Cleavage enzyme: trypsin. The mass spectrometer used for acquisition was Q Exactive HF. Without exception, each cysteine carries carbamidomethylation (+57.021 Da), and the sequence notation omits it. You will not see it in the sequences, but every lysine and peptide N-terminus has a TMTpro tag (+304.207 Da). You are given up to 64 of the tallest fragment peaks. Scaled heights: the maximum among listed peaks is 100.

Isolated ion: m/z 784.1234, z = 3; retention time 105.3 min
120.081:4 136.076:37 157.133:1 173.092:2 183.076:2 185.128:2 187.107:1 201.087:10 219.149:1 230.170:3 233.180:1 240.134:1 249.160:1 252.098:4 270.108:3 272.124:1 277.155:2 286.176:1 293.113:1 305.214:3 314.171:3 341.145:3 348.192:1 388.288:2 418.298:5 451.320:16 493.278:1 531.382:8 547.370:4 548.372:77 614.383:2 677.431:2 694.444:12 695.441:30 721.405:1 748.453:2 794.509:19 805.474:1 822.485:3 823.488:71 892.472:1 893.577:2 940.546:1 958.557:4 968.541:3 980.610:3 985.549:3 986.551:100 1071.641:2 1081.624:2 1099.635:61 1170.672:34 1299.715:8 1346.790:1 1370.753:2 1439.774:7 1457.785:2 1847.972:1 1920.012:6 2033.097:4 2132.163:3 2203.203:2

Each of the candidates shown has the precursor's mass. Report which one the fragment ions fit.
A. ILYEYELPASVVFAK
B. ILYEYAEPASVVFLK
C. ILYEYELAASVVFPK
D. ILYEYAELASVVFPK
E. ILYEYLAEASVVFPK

E
Matched b and y ion counts: 6 for A, 6 for B, 14 for C, 14 for D and 16 for E.

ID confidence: almost certain
Explained peaks:
986.55,b5+
548.37,y2+
823.49,b4+
1099.64,b6+
136.08,imm(Y)
1170.67,b7+
695.44,y3+
794.51,y4+
451.32,y1+
694.44,b3+
201.09,int. AE
1299.72,b8+
531.38,b2+
1439.77,b10-H2O+
418.30,b1+
958.56,a5+
120.08,imm(F)
305.21,intact tag
980.61,y6+
968.54,b5-H2O+
314.17,int. LAE
183.08,int. AE-H2O
1370.75,b9+
893.58,y5+
185.13,int. LA
1081.62,b6-H2O+
173.09,int. AE-CO
1071.64,a6+
277.16,int. LY
677.43,y3-H2O+
1457.79,b10+
293.11,int. YE
272.12,int. AEA
805.47,b4-H2O+
1346.79,y10-H2O+
348.19,int. YLA
187.11,int. SV
157.13,int. LA-CO
249.16,int. LY-CO
286.18,int. SVV